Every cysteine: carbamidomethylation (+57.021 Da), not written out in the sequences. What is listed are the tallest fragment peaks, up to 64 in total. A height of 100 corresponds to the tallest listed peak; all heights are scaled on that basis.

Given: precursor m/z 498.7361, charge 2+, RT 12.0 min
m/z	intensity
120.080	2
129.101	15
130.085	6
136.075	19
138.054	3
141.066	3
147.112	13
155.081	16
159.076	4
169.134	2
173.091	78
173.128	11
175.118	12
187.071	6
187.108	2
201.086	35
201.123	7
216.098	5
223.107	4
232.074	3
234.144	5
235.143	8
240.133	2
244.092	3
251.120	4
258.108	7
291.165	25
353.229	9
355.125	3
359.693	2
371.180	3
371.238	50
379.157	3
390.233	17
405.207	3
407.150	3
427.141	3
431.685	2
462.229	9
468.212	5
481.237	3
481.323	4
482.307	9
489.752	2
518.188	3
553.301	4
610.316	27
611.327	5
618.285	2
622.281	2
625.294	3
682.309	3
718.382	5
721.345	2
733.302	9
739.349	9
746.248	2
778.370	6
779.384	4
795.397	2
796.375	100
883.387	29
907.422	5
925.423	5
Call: AEGEGYVGSK
How sure: 99%
Calculated mass: 995.4560 Da
Explained intensity: 57%
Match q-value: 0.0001
Neutral mass: 995.458 Da
Order not fixed by the main ion series: none
Fragment ions: y1-H2O 129.101, y1-NH3 130.085, imm(Y) 136.075, y1 147.112, int EG-CO 159.076, a2 173.091, int EG 187.071, b2 201.086, y2 234.144, int GEG 244.092, b3 258.108, y3 291.165, y4 390.233, y5 553.301, y6 610.316, y7-H2O 721.345, y8-H2O 778.370, y8 796.375, y9 925.423

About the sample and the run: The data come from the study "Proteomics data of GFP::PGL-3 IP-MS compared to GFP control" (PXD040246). Species: Caenorhabditis elegans. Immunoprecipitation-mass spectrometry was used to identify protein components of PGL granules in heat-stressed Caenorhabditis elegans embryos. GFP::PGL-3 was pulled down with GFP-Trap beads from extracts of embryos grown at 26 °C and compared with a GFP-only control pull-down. Sample details: material: embryos; treatment: heat stress (26 °C); extract: GFP-Trap immunoprecipitation. The protease used was trypsin. The spectra come from Orbitrap Exploris 480, and fragmentation was by HCD.